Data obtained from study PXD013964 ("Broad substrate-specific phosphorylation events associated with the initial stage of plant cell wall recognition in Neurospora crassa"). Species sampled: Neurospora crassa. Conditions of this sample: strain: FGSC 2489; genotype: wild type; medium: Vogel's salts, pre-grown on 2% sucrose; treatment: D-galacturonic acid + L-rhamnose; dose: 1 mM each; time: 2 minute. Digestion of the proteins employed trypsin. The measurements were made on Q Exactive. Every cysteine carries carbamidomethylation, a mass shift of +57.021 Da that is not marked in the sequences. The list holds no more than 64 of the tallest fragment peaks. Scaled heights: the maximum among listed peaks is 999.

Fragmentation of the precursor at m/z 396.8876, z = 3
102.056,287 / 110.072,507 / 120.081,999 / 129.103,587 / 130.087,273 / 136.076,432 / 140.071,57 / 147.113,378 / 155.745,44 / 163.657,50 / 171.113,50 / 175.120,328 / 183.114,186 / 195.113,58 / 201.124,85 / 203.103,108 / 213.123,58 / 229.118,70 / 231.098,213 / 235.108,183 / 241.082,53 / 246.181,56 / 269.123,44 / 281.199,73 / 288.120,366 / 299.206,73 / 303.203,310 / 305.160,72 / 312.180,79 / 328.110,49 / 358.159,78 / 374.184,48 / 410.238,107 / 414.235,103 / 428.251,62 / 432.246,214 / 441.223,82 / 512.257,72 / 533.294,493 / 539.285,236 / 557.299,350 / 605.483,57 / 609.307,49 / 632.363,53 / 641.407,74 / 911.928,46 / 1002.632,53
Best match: KAVEEVTEGVK
ID confidence: 0.99
Calculated mass: 1187.6398 Da; Precursor error: +1.0 ppm; Intensity explained: 52%; Observed mass: 1187.641 Da; Order taken from the database: K1-V3
Peak annotations: y1 (147.113), y2 (246.181), y3 (303.203), y4 (432.246), y5 (533.294), y6 (632.363), b3 (299.206), b4 (428.251), b5 (557.299), y1-H2O (129.103), y1-NH3 (130.087), y4-H2O (414.235), b2-NH3 (183.114), b3-H2O (281.199), b4-H2O (410.238), b5-H2O (539.285), TEG internal (288.120), VEE internal (358.159), immonium E (102.056)